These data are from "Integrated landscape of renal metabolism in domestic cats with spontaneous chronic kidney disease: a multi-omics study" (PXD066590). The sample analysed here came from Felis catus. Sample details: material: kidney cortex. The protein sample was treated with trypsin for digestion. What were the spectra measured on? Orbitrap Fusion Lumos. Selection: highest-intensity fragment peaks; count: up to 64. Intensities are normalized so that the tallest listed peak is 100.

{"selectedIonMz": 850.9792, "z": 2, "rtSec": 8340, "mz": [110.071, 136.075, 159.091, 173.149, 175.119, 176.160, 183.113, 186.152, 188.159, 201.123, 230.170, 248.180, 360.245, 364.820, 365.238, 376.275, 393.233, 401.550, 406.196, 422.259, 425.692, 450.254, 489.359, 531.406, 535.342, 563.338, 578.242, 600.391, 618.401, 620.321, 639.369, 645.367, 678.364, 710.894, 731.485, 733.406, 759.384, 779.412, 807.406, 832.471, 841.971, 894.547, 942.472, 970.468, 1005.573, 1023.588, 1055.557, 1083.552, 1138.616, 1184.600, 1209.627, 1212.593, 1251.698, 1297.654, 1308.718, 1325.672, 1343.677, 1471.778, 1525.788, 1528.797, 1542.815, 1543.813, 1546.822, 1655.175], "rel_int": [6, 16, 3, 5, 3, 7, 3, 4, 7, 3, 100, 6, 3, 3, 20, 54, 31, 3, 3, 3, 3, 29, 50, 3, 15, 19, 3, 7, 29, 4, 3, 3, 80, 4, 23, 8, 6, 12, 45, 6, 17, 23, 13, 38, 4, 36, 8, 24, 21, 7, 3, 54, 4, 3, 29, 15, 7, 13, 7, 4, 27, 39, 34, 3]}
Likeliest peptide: [TMT6plex]-YGIDEYLELK[TMT6plex] (confidence 99%)
Theoretical neutral mass: 1699.9438 Da | Precursor error: +0.0 ppm | Share of listed intensity explained: 78% | Bond coverage: 9 of 9 | Neutral mass: 1699.944 Da | Residues the ladder does not order: none
Assigned peaks: y1 = 376.275, y2 = 489.359, y3 = 618.401, y4 = 731.485, y5 = 894.547, y6 = 1023.588, y7 = 1138.616, y8 = 1251.698, y9 = 1308.718, b1 = 393.233, b2 = 450.254, b3 = 563.338, b4 = 678.364, b5 = 807.406, b6 = 970.468, b7 = 1083.552, b8 = 1212.593, b9 = 1325.672, y3-H2O = 600.391, y6-H2O = 1005.573, a1 = 365.238, a2 = 422.259, a3 = 535.342, a5 = 779.412, a6 = 942.472, a7 = 1055.557, a8 = 1184.600, p-H2O²⁺ = 841.971, int. EYL = 406.196, imm. Y = 136.075, cleaved tag = 230.170